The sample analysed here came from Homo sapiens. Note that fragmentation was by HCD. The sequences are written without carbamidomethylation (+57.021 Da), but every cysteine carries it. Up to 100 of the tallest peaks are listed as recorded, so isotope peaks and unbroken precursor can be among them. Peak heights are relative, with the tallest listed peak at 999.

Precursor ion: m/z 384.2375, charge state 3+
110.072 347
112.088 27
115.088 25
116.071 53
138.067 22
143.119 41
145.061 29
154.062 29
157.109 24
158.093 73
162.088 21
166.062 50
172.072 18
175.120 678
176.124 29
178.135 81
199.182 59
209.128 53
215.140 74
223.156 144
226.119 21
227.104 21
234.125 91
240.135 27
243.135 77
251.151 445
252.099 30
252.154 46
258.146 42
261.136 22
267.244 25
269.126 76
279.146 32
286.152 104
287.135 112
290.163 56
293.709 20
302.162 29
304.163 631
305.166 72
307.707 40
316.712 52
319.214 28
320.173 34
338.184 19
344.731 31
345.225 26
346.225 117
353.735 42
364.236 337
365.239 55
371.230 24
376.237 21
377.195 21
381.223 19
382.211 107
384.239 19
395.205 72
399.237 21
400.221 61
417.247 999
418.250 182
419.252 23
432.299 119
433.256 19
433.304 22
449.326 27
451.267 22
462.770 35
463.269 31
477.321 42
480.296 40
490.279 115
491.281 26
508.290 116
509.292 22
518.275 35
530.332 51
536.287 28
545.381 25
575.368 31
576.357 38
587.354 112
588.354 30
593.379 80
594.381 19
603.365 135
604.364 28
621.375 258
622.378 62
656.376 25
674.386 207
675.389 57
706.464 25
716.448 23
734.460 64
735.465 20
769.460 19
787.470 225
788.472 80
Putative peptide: LLHLSGLLER
Match probability: 99%
Formula: C52H91N15O14 | Precursor mass error: +3.2 ppm | Backbone bonds with an ion: 8 of 9 | Source protein: Beta-1,4-glucuronyltransferase 1 (B4GAT1, O43505) | Location: 106-115 | Organism: Homo sapiens
Labelled peaks:
  110.072 imm(H)
  112.088 imm(R-NH3)
  145.061 int SG
  157.109 y1-H2O
  158.093 y1-NH3
  175.120 y1
  176.124 y1+i
  199.182 a2
  209.128 y3^2
  215.140 int LE-CO
  223.156 int LH-CO
  240.135 int LSG-H2O
  243.135 int LE
  251.151 int LH
  252.154 int LH+i
  258.146 int LSG
  286.152 y2-H2O
  287.135 y2-NH3
  304.163 y2
  305.166 y2+i
  320.173 int HLS-H2O
  338.184 int HLS
  346.225 b3-H2O
  364.236 b3
  365.239 b3+i
  371.230 int LSGL
  384.239 p^3
  395.205 int HLSG
  399.237 y3-H2O
  400.221 y3-NH3
  417.247 y3
  418.250 y3+i
  419.252 y3+2i
  449.326 a4
  451.267 int LHLS
  462.770 y8^2
  463.269 y8^2+i
  477.321 b4
  530.332 y4
  587.354 y5
  588.354 y5+i
  593.379 a6
  594.381 a6+i
  603.365 b6-H2O
  604.364 b6-H2O+i
  621.375 b6
  622.378 b6+i
  656.376 y6-H2O
  674.386 y6
  675.389 y6+i
  706.464 a7
  716.448 b7-H2O
  734.460 b7
  735.465 b7+i
  769.460 y7-H2O
  787.470 y7
  788.472 y7+i